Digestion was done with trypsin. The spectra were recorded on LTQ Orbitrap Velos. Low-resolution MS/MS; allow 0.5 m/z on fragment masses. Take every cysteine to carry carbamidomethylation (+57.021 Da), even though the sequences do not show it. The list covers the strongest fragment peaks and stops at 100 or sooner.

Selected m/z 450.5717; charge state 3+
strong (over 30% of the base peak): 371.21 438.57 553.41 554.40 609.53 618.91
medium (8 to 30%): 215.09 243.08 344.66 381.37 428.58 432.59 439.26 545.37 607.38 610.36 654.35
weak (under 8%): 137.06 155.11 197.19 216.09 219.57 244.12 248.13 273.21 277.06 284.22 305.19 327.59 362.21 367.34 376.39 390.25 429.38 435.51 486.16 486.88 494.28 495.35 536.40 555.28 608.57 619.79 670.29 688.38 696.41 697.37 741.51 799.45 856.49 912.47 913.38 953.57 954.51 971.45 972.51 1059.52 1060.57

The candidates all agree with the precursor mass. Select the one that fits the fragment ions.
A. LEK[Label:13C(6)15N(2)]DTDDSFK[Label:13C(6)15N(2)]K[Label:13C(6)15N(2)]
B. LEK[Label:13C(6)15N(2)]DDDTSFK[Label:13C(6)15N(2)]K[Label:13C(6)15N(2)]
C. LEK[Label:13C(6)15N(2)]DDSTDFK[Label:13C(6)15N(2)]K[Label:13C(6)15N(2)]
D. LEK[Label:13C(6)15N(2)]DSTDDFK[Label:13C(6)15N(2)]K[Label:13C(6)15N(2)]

Best fit: C

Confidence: near certain
Matched peaks:
155.11 → y1
215.09 → a2
243.08 → b2
305.19 → b5²⁺
371.21 → y6²⁺
428.58 → y7²⁺
438.57 → y3
494.28 → b4
495.35 → b4 iso1
536.40 → y4-NH3
545.37 → y9-H2O²⁺
553.41 → y4
554.40 → y9²⁺
609.53 → b5
610.36 → b5 iso1
618.91 → y10²⁺
654.35 → y5
696.41 → b6
697.37 → b6 iso1
741.51 → y6
856.49 → y7
912.47 → b8
913.38 → b8 iso1
971.45 → y8
972.51 → y8 iso1
1059.52 → b9
1060.57 → b9 iso1